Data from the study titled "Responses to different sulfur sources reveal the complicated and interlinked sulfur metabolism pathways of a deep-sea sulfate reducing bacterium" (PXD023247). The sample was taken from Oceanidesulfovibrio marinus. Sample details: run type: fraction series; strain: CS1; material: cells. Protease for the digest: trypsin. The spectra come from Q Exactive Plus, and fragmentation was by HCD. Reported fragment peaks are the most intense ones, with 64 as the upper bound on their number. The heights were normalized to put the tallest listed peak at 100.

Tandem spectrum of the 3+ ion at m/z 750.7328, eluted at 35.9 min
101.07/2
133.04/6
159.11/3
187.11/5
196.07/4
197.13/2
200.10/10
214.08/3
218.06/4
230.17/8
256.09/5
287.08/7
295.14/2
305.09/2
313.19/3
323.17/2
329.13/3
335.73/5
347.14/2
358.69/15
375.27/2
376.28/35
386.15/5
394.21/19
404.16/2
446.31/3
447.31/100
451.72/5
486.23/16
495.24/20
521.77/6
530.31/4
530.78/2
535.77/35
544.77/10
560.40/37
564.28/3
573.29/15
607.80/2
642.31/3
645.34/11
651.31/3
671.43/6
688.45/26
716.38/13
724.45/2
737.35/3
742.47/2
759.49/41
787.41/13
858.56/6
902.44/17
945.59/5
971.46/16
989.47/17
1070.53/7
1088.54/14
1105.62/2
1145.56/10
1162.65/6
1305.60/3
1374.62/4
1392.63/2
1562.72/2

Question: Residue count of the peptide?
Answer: 18 residues in total.

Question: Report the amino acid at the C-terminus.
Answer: Lysine (K).

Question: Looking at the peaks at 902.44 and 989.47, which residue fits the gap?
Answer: The distance between the peaks is 87.03, which fits the residue mass of serine (S), 87.03.

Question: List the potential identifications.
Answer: [TMT6plex]-TAQDAADSVGC[Carbamidomethyl]SVAQIAK[TMT6plex] [99%]

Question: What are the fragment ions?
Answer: immonium Q 101.07, immonium C(cam) 133.04, internal SV-CO 159.11, internal SV 187.11, internal AQ 200.10, internal GC[Carbamidomethyl] 218.06, whole tag 230.17, internal GC[Carbamidomethyl]S-H2O 287.08, internal GC[Carbamidomethyl]S 305.09, internal AQI 313.19, internal C[Carbamidomethyl]SV-H2O 329.13, internal C[Carbamidomethyl]SV 347.14, y1 376.28, internal SVGC[Carbamidomethyl] 404.16, y2 447.31, b3 530.31, y3 560.40, b4 645.34, y4-NH3 671.43, y4 688.45, b5 716.38, y5-NH3 742.47, y5 759.49, b6 787.41, y6 858.56, b7 902.44, y7 945.59, b8-H2O 971.46, b8 989.47, b9-H2O 1070.53, b9 1088.54, y8 1105.62, b10 1145.56, y9 1162.65, b11 1305.60, b12-H2O 1374.62, b12 1392.63, b14 1562.72

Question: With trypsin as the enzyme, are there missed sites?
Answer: None.